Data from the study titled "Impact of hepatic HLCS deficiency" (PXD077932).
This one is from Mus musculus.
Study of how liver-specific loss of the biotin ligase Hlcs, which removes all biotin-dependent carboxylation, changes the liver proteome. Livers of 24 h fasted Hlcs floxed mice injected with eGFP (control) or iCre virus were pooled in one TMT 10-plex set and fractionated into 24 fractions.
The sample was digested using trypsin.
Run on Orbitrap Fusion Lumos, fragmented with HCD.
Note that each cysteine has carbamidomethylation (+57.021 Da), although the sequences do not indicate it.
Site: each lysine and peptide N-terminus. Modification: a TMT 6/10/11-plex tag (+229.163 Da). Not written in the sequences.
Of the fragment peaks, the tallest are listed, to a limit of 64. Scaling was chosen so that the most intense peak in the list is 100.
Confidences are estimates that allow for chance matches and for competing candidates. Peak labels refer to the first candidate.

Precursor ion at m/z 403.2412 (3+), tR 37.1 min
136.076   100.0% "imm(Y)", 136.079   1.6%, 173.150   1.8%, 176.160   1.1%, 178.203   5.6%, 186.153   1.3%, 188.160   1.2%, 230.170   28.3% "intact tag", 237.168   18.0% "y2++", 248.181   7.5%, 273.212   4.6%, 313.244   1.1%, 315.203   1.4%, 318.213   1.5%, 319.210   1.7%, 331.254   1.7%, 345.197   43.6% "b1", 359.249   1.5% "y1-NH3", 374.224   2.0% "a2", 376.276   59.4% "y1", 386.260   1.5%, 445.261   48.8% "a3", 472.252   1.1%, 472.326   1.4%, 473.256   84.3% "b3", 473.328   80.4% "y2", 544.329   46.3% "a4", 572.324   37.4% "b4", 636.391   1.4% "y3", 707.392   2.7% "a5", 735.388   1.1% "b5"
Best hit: N(deam)GAVYPK
Estimated confidence: very strong, 98%
Other contenders: -
Modified residues: deamidation on N1 | Formula: C50[13C]8H92N10[15N]2O15 | Theoretical neutral mass: 1206.7014 Da | Intensity explained: 94% | Bonds covered: 5 of 6 | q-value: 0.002 | Protein: Galactose mutarotase (Galm, Q8K157) | Protein positions: 294-300 | Precursor neutral mass: 1206.702 Da | Order not fixed by the main ion series: G2-A3